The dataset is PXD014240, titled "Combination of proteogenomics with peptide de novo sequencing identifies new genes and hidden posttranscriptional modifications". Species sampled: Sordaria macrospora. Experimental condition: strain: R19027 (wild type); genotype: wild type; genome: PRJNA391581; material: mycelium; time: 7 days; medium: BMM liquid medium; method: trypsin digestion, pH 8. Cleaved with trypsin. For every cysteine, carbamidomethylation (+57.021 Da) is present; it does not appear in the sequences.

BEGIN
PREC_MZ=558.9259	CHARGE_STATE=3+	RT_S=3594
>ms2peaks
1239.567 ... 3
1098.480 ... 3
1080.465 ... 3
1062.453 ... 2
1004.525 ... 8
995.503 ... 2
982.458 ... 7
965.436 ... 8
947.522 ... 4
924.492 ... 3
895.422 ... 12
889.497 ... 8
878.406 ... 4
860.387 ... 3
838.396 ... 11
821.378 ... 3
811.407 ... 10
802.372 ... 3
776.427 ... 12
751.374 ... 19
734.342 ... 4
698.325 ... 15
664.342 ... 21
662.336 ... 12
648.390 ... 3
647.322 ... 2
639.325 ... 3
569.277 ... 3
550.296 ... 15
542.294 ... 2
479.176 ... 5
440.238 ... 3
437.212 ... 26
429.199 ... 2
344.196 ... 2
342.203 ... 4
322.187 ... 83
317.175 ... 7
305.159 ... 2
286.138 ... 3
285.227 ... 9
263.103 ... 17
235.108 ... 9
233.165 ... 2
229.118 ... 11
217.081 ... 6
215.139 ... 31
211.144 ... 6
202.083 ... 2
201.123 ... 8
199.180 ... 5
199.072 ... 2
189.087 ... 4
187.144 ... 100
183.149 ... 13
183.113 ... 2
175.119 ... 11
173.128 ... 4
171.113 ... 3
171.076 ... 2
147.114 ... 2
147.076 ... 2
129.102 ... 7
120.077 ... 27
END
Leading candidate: TLFDTDSGSSNLDFR (confidence 0.99)
Modifications: none | Formula: C71H107N19O28 | Calculated monoisotopic mass: 1673.7533 Da | Precursor mass error: +1.5 ppm | Cleavages seen: 10 of 14 | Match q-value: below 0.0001 | Protein: RhoGAP group protein (SMACR_01245, A0A8S8ZDK2) | Location: 596-610 | Protein's organism: Sordaria macrospora
What each peak is:
- 175.119: y(1)
- 322.187: y(2)
- 437.212: y(3)
- 550.296: y(4)
- 664.342: y(5)
- 751.374: y(6)
- 838.396: y(7)
- 895.422: y(8)
- 982.458: y(9)
- 215.139: b(2)
- 305.159: y(2)-NH3
- 647.322: y(5)-NH3
- 734.342: y(6)-NH3
- 821.378: y(7)-NH3
- 878.406: y(8)-NH3
- 965.436: y(9)-NH3
- 1080.465: y(10)-NH3
- 344.196: b(3)-H2O
- 187.144: a(2)
- 189.087: int DT-CO
- 199.072: int DT-H2O
- 201.123: int LD-CO
- 202.083: int SN
- 217.081: int DT
- 229.118: int LD
- 235.108: int FD-CO
- 263.103: int FD
- 479.176: int FDTD